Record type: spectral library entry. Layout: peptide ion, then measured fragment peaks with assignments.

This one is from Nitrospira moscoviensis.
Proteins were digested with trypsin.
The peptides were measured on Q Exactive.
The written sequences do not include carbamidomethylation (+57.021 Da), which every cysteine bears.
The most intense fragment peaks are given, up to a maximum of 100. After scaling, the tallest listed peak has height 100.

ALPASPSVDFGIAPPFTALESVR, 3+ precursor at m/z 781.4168
167.080	7	internal SP-H2O
169.096	20	internal PA
169.132	7	?
171.112	5	internal GI
175.119	30	y1
183.148	11	internal LP-CO
185.091	8	internal SP
185.129	8	b2
186.122	9	?
195.111	5	internal PP
197.128	10	?
199.106	5	?
199.180	6	?
201.122	10	?
211.143	8	internal LP
212.102	5	?
215.138	11	?
217.132	16	internal PF-CO
219.111	7	?
219.147	5	?
226.116	5	?
227.101	8	?
227.175	7	?
229.117	19	?
233.128	9	?
235.141	6	?
238.117	7	internal PAS-H2O
242.149	6	internal GIA
244.164	5	?
245.126	7	internal PF
246.154	6	?
249.122	6	internal FT
256.128	16	internal PAS
264.133	6	?
266.148	9	internal APP
282.181	7	b3
283.141	7	?
292.128	5	?
293.111	8	?
310.175	8	?
315.128	5	?
318.179	7	internal FGI
320.122	6	internal DFG
327.165	5	?
328.187	5	?
337.186	7	?
361.217	8	y3
373.118	13	?
399.188	17	internal PSVD
401.184	5	?
404.183	6	?
407.228	31	?
429.700	10	?
433.205	7	internal DFGI
442.137	9	?
460.148	7	?
486.219	5	?
490.264	6	y4
501.273	9	y9-H2O++
504.242	5	?
510.276	20	y9++
521.273	9	?
539.281	5	internal PASPSV
558.804	91	y10++
558.890	6	?
603.340	11	y5
636.305	5	?
654.304	17	?
674.381	16	y6
687.373	5	?
696.350	7	?
711.362	5	?
713.287	6	?
718.352	15	?
731.302	7	?
767.428	6	?
775.425	29	y7
801.385	5	?
809.423	6	?
816.426	8	?
840.394	12	?
857.426	5	?
858.395	24	?
869.953	5	?
874.473	5	?
902.440	10	?
913.452	6	?
922.493	22	y8
971.485	7	?
1008.517	5	?
1014.517	7	a11
1019.546	59	y9
1021.538	13	?
1026.548	11	?
1042.512	12	b11
1099.589	8	y10-NH3
1116.599	100	y10
1120.583	7	?
1187.636	24	y11
1357.752	7	y13
Probability correct: 0.99

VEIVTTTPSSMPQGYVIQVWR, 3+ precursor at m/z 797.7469
167.081	9	internal PS-H2O
170.059	5	?
173.128	4	?
175.118	24	y1
183.112	7	?
183.148	7	?
185.091	17	internal PS
185.164	12	internal IV-CO
186.087	4	internal QG
198.122	14	internal PQ-CO
201.122	38	a2
211.143	5	?
212.102	5	?
213.159	7	internal IV
215.137	6	internal EI-CO
226.117	35	internal PQ
229.117	86	b2
235.143	4	?
236.102	10	?
242.149	7	internal IQ
243.133	6	internal EI
254.112	22	internal PSS-H2O
266.150	6	?
268.128	8	internal TPS-H2O
272.123	21	internal PSS
283.139	24	internal PQG
285.144	4	?
286.138	9	internal TPS
296.194	6	?
312.155	4	?
314.207	7	a3
330.165	10	?
341.217	6	internal VIQ
342.200	39	b3
344.170	13	y2-NH3
349.149	5	internal QGY
355.161	5	?
357.158	4	internal MPQ
361.196	22	y2
367.197	7	?
375.169	7	?
385.157	6	?
385.205	5	?
398.229	4	?
403.163	7	internal PSSM
413.201	4	?
413.273	4	a4
418.207	10	?
425.186	5	?
425.238	11	?
429.233	5	?
441.268	12	b4
443.246	9	internal EIVT
446.201	13	internal PQGY
460.268	15	y3
486.201	7	?
498.293	6	?
508.277	6	?
514.253	4	?
524.306	8	b5-H2O
526.286	8	?
537.312	18	?
542.318	7	b5
545.273	8	internal PQGYV
565.807	6	?
571.294	4	y4-NH3
588.323	30	y4
595.311	4	?
605.818	5	?
607.347	4	?
609.326	7	?
613.321	4	?
614.826	10	y10-NH3++
623.337	24	y10++
625.357	5	b6-H2O
627.336	5	?
658.356	4	internal PQGYVI
701.406	49	y5
707.419	7	?
708.390	13	?
726.399	15	b7-H2O
759.391	5	?
800.474	40	y6
824.420	4	y14++
828.444	6	?
828.955	7	?
870.443	4	?
894.472	4	?
917.464	4	?
927.471	5	?
963.531	21	y7
1018.560	4	?
1020.559	72	y8
1131.594	9	y9-NH3
1148.608	15	y9
1228.639	6	y10-NH3
1243.653	6	?
1245.668	100	y10
1376.724	6	?
1647.805	10	y14
Probability correct: 0.99

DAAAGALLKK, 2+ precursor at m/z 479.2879
70.066	16	?
72.081	6	?
72.470	7	?
75.256	2	?
84.045	2	?
84.081	24	Imm-K-NH3
86.097	45	Imm-L/I
88.039	7	a1
99.055	2	?
101.071	5	internal AG-CO
101.107	3	Imm-K
102.055	2	?
104.053	3	?
105.066	4	?
110.071	8	?
112.087	4	?
114.055	2	?
115.086	14	internal AA-CO
120.080	16	?
127.087	2	?
129.065	2	internal AG
129.102	54	y1-H2O
130.086	13	y1-NH3
136.076	6	?
139.086	2	?
141.065	9	?
141.102	2	?
143.081	13	internal AA
147.112	28	y1
155.081	2	?
157.133	44	?
158.091	2	?
159.076	77	a2
169.097	4	?
175.118	11	?
181.060	2	?
185.128	11	?
186.090	2	?
186.123	15	?
187.070	100	b2
187.107	4	?
197.128	3	?
199.071	2	?
200.101	6	internal AAG
204.133	71	?
205.097	4	?
209.049	2	?
212.103	2	?
213.086	9	?
216.097	5	?
232.140	5	?
240.097	4	b3-H2O
242.149	14	internal GAL
242.185	10	internal LK
249.122	20	?
257.197	4	y2-H2O
258.107	43	b3
260.195	2	?
265.080	2	?
271.138	7	internal AAAG
275.206	18	y2
276.155	2	?
277.117	10	?
285.092	2	?
285.191	4	?
297.155	3	?
299.090	9	?
301.027	2	?
313.186	8	internal AGAL
315.163	11	?
315.220	4	y6++
327.238	3	?
329.145	3	b4
333.176	13	?
334.138	5	?
335.684	2	?
350.738	8	y7++
355.233	5	internal GALL
356.230	3	?
370.687	2	?
384.222	6	?
386.257	10	y8++
388.290	8	y3
398.275	5	?
401.217	4	?
426.265	6	?
444.223	2	?
445.205	3	?
459.266	3	?
469.313	2	?
470.780	3	precursor-NH3++
497.297	2	?
501.374	5	y4
560.313	11	?
572.406	3	y5
629.432	30	y6
688.366	3	?
700.468	25	y7
771.505	18	y8
775.402	27	?
Probability correct: 0.99

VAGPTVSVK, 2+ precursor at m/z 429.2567
61.040	9	?
62.199	3	?
62.725	2	?
65.746	2	?
66.365	2	?
70.066	41	Imm-P
72.081	100	Imm-V
72.509	4	?
72.513	7	?
73.047	7	?
75.262	2	?
82.492	2	?
84.045	2	?
84.081	9	Imm-K-NH3
86.097	72	?
91.058	23	?
96.940	2	?
98.984	18	?
110.071	6	?
112.087	4	?
115.087	3	?
117.594	3	?
120.081	4	?
127.086	3	?
129.102	8	y1-H2O
130.086	4	y1-NH3
136.408	2	?
137.831	2	?
143.117	36	a2
143.128	3	?
147.112	9	y1
147.402	2	?
149.044	3	?
153.596	3	?
167.055	16	?
171.112	22	b2
175.118	12	?
199.179	21	?
202.881	2	?
208.953	3	?
225.043	3	?
227.174	7	?
295.154	2	?
301.037	2	?
315.693	5	y6++
333.212	10	y3
337.185	2	?
338.801	13	?
340.796	4	?
341.017	3	?
342.996	3	?
356.809	3	?
359.026	58	?
381.200	5	?
432.274	3	y4
443.213	10	?
470.387	3	?
513.279	2	?
533.323	3	y5
558.237	4	?
562.078	2	?
577.301	2	?
629.279	11	?
630.377	4	y6
655.805	2	?
664.334	7	?
674.821	2	?
687.399	10	y7
688.390	3	?
758.439	7	y8
761.381	5	?
836.276	3	?
Probability correct: 0.99

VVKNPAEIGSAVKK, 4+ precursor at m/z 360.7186
102.055	12	Imm-E
110.071	19	?
115.086	7	?
117.065	6	?
120.081	3	?
129.065	9	?
129.102	100	y1-H2O
130.050	3	?
130.085	17	y1-NH3
131.081	4	?
135.638	3	?
136.076	10	?
141.102	6	?
143.339	2	?
145.060	4	?
147.112	19	y1
155.081	3	?
159.112	9	?
163.075	4	?
169.097	4	?
171.113	3	?
171.148	32	a2
173.091	3	?
175.118	12	?
187.107	5	?
195.075	3	?
197.127	31	y6+++
198.086	12	internal GSA-H2O
199.143	12	b2
201.086	4	?
204.133	3	?
207.111	3	?
208.107	4	?
209.045	3	?
209.091	3	?
212.102	5	?
215.138	29	?
216.097	10	internal GSA
221.613	3	?
225.122	6	?
226.118	6	?
228.169	13	?
235.119	4	?
241.656	5	?
243.144	5	?
244.015	3	?
252.054	2	?
255.672	9	?
257.195	6	y2-H2O
258.145	3	internal IGS
261.156	31	b5-NH3++
266.675	6	y5++
269.159	4	?
272.171	5	?
275.206	25	y2
286.180	3	y6-H2O++
287.170	8	?
289.162	3	?
291.190	8	?
295.185	11	y6++
297.156	2	?
298.140	11	internal PAE
301.129	3	?
315.164	12	internal GSAV
323.171	6	?
327.235	3	b3
334.175	3	?
342.211	2	internal VKN
342.864	3	?
351.164	8	?
351.728	4	y7++
352.229	4	?
374.273	8	y3
383.236	6	?
394.205	5	?
407.241	11	y8-H2O++
411.225	3	?
412.178	4	internal NPAE
422.195	5	?
436.228	6	?
441.223	3	?
441.280	23	b4
445.315	10	y4
482.306	3	?
500.293	3	y10++
508.243	3	?
523.247	4	?
532.340	9	y5
533.335	3	?
535.295	6	?
540.272	9	?
568.262	3	?
571.349	8	y6-H2O
589.364	47	y6
639.346	5	?
702.440	8	y7
831.483	4	y8
902.509	3	?
999.564	3	y10
1004.583	2	?
Probability correct: 0.99